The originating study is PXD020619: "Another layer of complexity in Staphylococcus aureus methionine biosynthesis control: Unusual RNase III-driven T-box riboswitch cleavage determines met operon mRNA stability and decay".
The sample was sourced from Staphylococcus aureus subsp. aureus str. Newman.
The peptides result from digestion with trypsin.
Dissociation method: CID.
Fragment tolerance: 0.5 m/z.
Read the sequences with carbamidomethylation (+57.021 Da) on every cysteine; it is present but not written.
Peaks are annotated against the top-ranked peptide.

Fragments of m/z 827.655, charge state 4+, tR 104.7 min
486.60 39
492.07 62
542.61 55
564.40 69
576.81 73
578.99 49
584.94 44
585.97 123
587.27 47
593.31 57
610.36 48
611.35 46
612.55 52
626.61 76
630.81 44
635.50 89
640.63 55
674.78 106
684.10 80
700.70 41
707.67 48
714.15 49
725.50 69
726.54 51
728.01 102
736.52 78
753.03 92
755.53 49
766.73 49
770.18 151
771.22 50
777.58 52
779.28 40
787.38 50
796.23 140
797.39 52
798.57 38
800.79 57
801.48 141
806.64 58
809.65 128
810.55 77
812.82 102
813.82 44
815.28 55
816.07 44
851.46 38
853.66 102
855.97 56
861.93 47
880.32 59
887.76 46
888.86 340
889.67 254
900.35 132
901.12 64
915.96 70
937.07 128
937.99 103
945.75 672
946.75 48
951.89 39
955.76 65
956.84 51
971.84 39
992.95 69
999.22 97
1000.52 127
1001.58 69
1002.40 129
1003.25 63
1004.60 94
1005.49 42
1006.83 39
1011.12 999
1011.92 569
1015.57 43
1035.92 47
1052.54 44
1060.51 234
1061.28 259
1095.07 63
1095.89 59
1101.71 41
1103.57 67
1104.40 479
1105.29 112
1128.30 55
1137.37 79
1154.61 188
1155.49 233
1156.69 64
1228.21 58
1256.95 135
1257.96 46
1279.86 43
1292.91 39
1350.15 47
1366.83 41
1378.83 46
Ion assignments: 1011.12: y18(2+) | 945.75: y17(2+) | 1104.40: y20(2+) | 888.86: y16(2+) | 1060.51: y19(2+) | 1154.61: y21(2+) | 770.18: y21(3+) | 801.48: b22(3+) | 796.23: b7 or y14(2+) | 1256.95: y23(2+) | 900.35: y25(3+) | 1000.52: b9 | 853.66: b8 | 1004.60: y28(3+) | 684.10: y12(2+) | 564.40: y5 | 725.50: b6 | 1001.58: b9+i | 777.58: y7 | 610.36: b5 | 1279.86: y11 | 1366.83: y12
Putative IDs:
1. CK[Label:13C(6)15N(2)]EAIDAGFTSVMIDASHSPFEENVATTK[Label:13C(6)15N(2)]K[Label:13C(6)15N(2)]: 0.99
Calculated monoisotopic mass: 3306.5963 Da; Intensity explained: 43%; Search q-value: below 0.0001; Source protein: Fructose-bisphosphate aldolase (fba, P67477); Location: 93-122; Species: Staphylococcus aureus; Residues the ladder does not order: C1-K2, E3-I5, D15-H18, P20-E22, N24-V25, A26-K30